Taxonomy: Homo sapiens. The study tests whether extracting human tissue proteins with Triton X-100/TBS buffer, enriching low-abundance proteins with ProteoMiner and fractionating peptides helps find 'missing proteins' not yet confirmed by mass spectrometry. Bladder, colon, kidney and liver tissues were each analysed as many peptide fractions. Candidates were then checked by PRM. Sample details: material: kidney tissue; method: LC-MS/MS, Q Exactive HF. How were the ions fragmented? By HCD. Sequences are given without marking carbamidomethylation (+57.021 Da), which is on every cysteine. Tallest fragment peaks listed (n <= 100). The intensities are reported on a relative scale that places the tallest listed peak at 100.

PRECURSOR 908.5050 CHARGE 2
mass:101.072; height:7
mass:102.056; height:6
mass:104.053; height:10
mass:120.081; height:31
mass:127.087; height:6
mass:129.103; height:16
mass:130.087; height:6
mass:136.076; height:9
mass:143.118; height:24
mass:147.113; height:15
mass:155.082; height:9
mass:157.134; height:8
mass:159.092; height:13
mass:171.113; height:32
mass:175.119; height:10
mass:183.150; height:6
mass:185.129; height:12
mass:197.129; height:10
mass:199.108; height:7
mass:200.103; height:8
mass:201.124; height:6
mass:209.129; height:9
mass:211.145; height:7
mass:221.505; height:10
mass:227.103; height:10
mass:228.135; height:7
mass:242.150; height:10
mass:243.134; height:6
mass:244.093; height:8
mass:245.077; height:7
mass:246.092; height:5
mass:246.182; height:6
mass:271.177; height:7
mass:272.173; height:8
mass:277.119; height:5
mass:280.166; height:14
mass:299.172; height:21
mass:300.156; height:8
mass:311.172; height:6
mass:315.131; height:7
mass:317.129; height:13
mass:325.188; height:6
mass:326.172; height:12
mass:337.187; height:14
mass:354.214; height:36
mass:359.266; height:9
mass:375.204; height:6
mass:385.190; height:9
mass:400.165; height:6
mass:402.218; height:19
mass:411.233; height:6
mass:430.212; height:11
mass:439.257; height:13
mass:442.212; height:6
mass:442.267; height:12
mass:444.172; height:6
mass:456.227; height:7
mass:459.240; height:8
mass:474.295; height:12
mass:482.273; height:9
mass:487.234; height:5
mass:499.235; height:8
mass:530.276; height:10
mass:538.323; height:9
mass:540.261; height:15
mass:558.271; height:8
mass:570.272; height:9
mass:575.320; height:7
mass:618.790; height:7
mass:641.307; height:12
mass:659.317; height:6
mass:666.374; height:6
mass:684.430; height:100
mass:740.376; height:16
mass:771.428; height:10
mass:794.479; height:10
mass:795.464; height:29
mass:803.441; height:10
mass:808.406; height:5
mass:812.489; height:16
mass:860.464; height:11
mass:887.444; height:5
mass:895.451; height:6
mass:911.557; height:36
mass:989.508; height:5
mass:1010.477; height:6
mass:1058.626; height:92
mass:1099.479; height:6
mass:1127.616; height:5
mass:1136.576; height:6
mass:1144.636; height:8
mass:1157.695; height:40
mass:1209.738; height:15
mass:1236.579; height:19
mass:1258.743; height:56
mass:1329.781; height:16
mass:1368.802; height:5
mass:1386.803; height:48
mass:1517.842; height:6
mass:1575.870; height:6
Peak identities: y_1 +K = 147.113 | y_2 +V = 246.182 | y_3 +L = 359.266 | y_4 +D = 474.295 | y_6 +PL = 684.430 | y_7 +Q = 812.489 | y_8 +V = 911.557 | y_9 +F = 1058.626 | y_10 +V = 1157.695 | y_11 +T = 1258.743 | y_12 +A = 1329.781 | y_13 +G = 1386.803 | y_14 +M = 1517.842 | b_2 +GL = 171.113 | b_3 +A = 242.150 | b_4 +G = 299.172 | b_5 +M = 430.212 | b_6 +G = 487.234 | b_7 +A = 558.271 | b_8 +T = 659.317 | y_1-H2O = 129.103 | y_1-NH3 = 130.087 | y_7-H2O = 794.479 | y_7-NH3 = 795.464 | y_13-H2O = 1368.802 | b_7-H2O = 540.261 | b_8-H2O = 641.307 | b_9-H2O = 740.376 | b_10-H2O = 887.444 | a_2 = 143.118 | a_4 = 271.177 | a_5 = 402.218 | a_6 = 459.240 | a_7 = 530.276 | int LA-CO = 157.134 | int PL-CO = 183.150 | int LA = 185.129 | int TV = 201.124 | int PL = 211.145 | int VQ = 228.135 | int GMG = 246.092 | int AGMG = 317.129 | int VQP = 325.188 | int PLD = 326.172 | int FVQ = 375.204 | int PLDL = 439.257 | int PLDLV = 538.323 | Imm-Q = 101.072 | Imm-M = 104.053 | Imm-F = 120.081
Likeliest peptide: GLAGMGATVFVQPLDLVK - 0.99
Modified residues: none
Calculated monoisotopic mass: 1814.9964 Da
Precursor mass error: -0.5 ppm
Bond coverage: 15 of 17
Protein: Mitochondrial 2-oxoglutarate/malate carrier protein (SLC25A11, Q02978)
Species: Homo sapiens
Residues the ladder does not order: G1-L2, P13-L14